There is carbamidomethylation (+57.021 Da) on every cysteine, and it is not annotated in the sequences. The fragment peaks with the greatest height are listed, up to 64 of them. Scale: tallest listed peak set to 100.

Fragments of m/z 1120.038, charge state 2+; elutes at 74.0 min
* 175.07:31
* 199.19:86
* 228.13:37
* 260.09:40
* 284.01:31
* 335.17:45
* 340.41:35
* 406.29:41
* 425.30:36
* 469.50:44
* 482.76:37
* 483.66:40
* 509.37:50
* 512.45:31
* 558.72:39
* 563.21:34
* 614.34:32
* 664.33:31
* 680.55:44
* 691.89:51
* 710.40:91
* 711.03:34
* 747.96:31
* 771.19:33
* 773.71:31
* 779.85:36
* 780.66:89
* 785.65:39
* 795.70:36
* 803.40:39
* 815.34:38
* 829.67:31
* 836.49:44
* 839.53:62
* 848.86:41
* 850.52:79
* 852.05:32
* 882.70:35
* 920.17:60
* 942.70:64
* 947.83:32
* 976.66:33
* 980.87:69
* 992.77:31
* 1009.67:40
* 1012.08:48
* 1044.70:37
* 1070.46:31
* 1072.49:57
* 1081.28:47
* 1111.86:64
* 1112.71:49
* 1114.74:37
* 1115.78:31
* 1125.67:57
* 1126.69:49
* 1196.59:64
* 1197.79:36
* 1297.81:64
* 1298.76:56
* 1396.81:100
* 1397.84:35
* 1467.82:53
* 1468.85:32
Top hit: LIAGDSGASAVTAFQTDDLACR [90%]
Modifications: only the fixed ones | Chemical formula: C93H151N27O35S | Theoretical neutral mass: 2238.0587 Da | Explained intensity: 34% | Bond coverage: 10 of 21 | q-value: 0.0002 | Precursor neutral mass: 2238.061 Da
Peaks accounted for:
* 175.07:31 y1
* 199.19:86 a2
* 228.13:37 unknown
* 260.09:40 unknown
* 284.01:31 unknown
* 335.17:45 y2
* 340.41:35 unknown
* 406.29:41 y3
* 425.30:36 unknown
* 469.50:44 unknown
* 482.76:37 unknown
* 483.66:40 unknown
* 509.37:50 unknown
* 512.45:31 unknown
* 558.72:39 unknown
* 563.21:34 unknown
* 614.34:32 b7
* 664.33:31 unknown
* 680.55:44 unknown
* 691.89:51 unknown
* 710.40:91 unknown
* 711.03:34 unknown
* 747.96:31 unknown
* 771.19:33 unknown
* 773.71:31 unknown
* 779.85:36 unknown
* 780.66:89 unknown
* 785.65:39 unknown
* 795.70:36 unknown
* 803.40:39 unknown
* 815.34:38 unknown
* 829.67:31 unknown
* 836.49:44 unknown
* 839.53:62 unknown
* 848.86:41 unknown
* 850.52:79 y7
* 852.05:32 unknown
* 882.70:35 unknown
* 920.17:60 unknown
* 942.70:64 b11
* 947.83:32 unknown
* 976.66:33 unknown
* 980.87:69 unknown
* 992.77:31 unknown
* 1009.67:40 unknown
* 1012.08:48 unknown
* 1044.70:37 unknown
* 1070.46:31 unknown
* 1072.49:57 unknown
* 1081.28:47 unknown
* 1111.86:64 unknown
* 1112.71:49 unknown
* 1114.74:37 b13
* 1115.78:31 b13 M+1
* 1125.67:57 y9
* 1126.69:49 y9 M+1
* 1196.59:64 y10
* 1197.79:36 y10 M+1
* 1297.81:64 y11
* 1298.76:56 y11 M+1
* 1396.81:100 y12
* 1397.84:35 y12 M+1
* 1467.82:53 y13
* 1468.85:32 y13 M+1

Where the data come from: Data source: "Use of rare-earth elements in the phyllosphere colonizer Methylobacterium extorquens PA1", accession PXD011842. The sample material stems from Methylorubrum extorquens PA1. Digestion protease: trypsin. Mass spectrometer Orbitrap Fusion, fragmentation HCD. MS2 resolution: low (0.5 m/z tolerance).